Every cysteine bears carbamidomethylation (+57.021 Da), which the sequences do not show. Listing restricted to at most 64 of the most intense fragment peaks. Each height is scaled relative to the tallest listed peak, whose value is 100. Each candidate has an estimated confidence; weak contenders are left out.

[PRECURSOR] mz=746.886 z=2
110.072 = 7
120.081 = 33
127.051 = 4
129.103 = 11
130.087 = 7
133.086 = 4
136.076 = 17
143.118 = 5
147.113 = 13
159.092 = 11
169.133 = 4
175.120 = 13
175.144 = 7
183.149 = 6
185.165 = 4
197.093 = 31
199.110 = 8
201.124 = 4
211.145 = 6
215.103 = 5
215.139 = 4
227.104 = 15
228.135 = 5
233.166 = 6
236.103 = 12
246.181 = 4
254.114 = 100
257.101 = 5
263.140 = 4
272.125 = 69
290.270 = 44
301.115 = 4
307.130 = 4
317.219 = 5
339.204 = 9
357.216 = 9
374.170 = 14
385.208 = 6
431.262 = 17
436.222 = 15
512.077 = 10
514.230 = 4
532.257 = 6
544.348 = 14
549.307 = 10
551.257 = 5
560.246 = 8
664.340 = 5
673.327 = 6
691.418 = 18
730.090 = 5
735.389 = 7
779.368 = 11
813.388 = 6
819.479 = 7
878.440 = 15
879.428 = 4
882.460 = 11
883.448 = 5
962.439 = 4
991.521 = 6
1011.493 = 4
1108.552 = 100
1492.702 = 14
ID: [+27.9949]-VSGIPEFWLSAMK 0.65; alternatively VS[+27.9949]GIPEFWLSAMK 0.25
Protein match: Nucleosome assembly protein (SMACR_04506, A0A8S9A309)
Protein positions: 276-288
Measured neutral mass: 1491.757 Da
Explained peaks (top candidate):
F immonium	120.081
y1-H2O	129.103
y1-NH3	130.087
y1	147.113
W immonium	159.092
internal IP-CO	183.149
b2-H2O	197.093
internal PE-CO	199.110
internal LS	201.124
internal IP	211.145
b2	215.103
internal PE	227.104
b3-H2O	254.114
b3	272.125
a4	357.216
internal PEF	374.170
b4	385.208
y4	436.222
y5	549.307
y6	735.389
y7	882.460
y8	1011.493
y9	1108.552

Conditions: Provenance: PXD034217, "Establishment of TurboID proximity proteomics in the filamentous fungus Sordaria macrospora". The sample was taken from Sordaria macrospora. Mycelium ground in liquid nitrogen, lysed, SDS-denatured; biotinylated proteins enriched on Strep-Tactin Sepharose, short SDS-PAGE, in-gel trypsin digest, C18 StageTips; nanoLC C18 50 cm, Q Exactive HF, HCD, label-free quantification (MaxQuant). Conditions of this sample: material: mycelium; medium: Sordaria Westergaard's medium with 50 nM biotin and 40 mg/L arginine; time: 4 days growth; treatment: biotin boost 10 µM, 30 min; extract: biotin affinity purification (Strep-Tactin). The proteins had been digested by trypsin. Note that the instrument was Q Exactive HF. Processing: isotope clusters collapsed and converted to charge 1; other peaks left as measured.